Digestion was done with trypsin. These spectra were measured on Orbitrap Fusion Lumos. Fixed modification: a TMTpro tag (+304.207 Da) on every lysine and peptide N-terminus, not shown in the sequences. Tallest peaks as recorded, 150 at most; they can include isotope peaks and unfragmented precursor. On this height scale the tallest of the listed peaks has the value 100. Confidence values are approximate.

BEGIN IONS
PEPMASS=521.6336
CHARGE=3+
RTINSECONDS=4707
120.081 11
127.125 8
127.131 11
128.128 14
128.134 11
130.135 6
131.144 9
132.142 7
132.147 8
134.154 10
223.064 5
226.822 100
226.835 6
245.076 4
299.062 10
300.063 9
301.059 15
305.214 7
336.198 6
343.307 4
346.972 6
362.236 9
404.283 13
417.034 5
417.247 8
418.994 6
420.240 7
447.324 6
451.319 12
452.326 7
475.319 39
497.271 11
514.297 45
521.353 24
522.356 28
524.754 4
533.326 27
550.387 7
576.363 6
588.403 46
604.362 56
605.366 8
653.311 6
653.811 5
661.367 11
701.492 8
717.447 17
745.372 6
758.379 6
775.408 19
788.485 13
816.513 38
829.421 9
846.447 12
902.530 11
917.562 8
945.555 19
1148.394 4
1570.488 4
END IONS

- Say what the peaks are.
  {"417.247": "y3+ +IER", "514.297": "y4+ +P", "661.367": "y5+ +F", "775.408": "y6+ +N", "846.447": "y7+ +A", "404.283": "b1+ +V", "533.326": "b2+ +E", "604.362": "b3+ +A", "717.447": "b4+ +L", "788.485": "b5+ +A", "902.530": "b6+ +N", "497.271": "y4-NH3+", "758.379": "y6-NH3+", "829.421": "y7-NH3+", "576.363": "a3+", "120.081": "F immonium", "305.214": "intact tag", "127.125": "reporter ion", "127.131": "reporter ion", "128.128": "reporter ion", "128.134": "reporter ion", "130.135": "reporter ion", "131.144": "reporter ion", "132.142": "reporter ion", "132.147": "reporter ion", "134.154": "reporter ion", "605.366": "b3+ isotope"}

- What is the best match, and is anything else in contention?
  VEALANFPIER [very high]

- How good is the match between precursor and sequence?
  Calculated m/z: 521.6336; error: +0.1 ppm.

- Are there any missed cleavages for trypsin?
  None were missed.